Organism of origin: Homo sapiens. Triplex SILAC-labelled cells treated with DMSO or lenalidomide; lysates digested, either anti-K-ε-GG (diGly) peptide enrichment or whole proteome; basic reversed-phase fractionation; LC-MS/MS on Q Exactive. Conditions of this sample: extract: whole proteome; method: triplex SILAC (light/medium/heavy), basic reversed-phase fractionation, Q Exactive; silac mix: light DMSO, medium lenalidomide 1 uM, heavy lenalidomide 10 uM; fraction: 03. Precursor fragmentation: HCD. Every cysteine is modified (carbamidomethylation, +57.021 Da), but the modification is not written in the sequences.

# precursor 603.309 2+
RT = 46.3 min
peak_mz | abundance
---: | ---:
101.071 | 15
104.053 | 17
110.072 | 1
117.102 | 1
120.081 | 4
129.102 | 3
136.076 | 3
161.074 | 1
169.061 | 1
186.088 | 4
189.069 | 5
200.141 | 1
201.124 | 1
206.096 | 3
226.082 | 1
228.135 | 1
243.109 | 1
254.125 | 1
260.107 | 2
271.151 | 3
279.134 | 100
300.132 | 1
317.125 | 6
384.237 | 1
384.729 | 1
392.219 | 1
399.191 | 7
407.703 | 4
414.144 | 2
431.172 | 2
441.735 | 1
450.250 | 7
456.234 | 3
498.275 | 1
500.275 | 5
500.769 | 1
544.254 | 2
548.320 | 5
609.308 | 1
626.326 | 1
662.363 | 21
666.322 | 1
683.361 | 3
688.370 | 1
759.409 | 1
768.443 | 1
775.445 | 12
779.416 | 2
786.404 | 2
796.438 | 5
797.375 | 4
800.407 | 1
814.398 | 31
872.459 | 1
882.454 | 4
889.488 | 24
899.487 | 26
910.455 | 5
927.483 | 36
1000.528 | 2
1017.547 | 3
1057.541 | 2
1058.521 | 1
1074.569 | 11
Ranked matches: {"MGQNLNRIPY": 0.99}
PTMs: none; Elemental formula: C52H84N16O15S; Monoisotopic mass: 1204.6023 Da; Explained intensity: 85%; Backbone bonds with an ion: 8 of 9; Protein match: Scaffold protein ILK (ILK, Q13418); Protein's organism: Homo sapiens
What each peak is:
ion	m/z
immonium Q	101.07
immonium M	104.05
immonium Y	136.08
a2+	161.07
internal GQ	186.09
b2+	189.07
internal NL-CO	200.14
internal NL	228.14
internal QN	243.11
internal NR	271.15
y2+	279.13
internal GQN	300.13
b3+	317.13
internal LNR	384.24
y3+	392.22
b7-NH3++	399.19
b7++	407.70
b4-NH3+	414.14
b4+	431.17
internal NLNR	498.28
y8-NH3++	500.77
b5+	544.25
y4+	548.32
y5+	662.36
y6+	775.45
a7+	786.40
b7-NH3+	797.38
b7+	814.40
y7-NH3+	872.46
y7+	889.49
a8+	899.49
b8-NH3+	910.46
b8+	927.48
y8-NH3+	1000.53
y8+	1017.55
y9-NH3+	1057.54
y9+	1074.57